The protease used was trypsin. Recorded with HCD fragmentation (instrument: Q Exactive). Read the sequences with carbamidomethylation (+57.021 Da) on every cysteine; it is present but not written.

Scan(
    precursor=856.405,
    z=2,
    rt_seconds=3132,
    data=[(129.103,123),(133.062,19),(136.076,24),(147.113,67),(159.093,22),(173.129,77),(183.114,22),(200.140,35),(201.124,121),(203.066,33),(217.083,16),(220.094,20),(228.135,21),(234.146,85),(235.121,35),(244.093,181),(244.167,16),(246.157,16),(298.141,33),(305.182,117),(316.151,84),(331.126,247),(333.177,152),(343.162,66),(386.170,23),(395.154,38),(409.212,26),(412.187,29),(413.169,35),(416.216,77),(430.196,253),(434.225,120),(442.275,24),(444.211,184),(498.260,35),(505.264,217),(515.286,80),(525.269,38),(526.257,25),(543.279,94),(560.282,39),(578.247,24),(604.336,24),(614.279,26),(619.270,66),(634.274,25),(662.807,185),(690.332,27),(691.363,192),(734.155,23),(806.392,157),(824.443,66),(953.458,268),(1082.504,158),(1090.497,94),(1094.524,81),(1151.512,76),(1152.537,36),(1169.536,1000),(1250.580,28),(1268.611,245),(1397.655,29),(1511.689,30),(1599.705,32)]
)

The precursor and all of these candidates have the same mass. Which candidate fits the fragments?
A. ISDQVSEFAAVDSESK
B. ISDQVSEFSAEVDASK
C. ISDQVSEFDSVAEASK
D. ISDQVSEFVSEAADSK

C. The b and y ions that match come to 12 for A, 13 for B, 17 for C and 12 for D.

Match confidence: 99%
Annotated peaks: y_1-H2O (129.103) | y_1 (147.113) | a_2 (173.129) | b_2-H2O (183.114) | int. QV-CO (200.140) | b_2 (201.124) | int. SD (203.066) | int. SE (217.083) | int. QV (228.135) | y_2 (234.146) | int. DQ (244.093) | b_3-H2O (298.141) | y_3 (305.182) | b_3 (316.151) | int. SDQ (331.126) | int. DQV (343.162) | y_4-H2O (416.216) | int. SDQV (430.196) | y_4 (434.225) | b_4 (444.211) | y_5 (505.264) | a_5 (515.286) | b_5-H2O (525.269) | b_5-NH3 (526.257) | b_5 (543.279) | y_6 (604.336) | y_7 (691.363) | y_8 (806.392) | y_9 (953.458) | y_10 (1082.504) | y_11-H2O (1151.512) | y_11 (1169.536) | y_12-H2O (1250.580) | y_12 (1268.611) | y_14 (1511.689)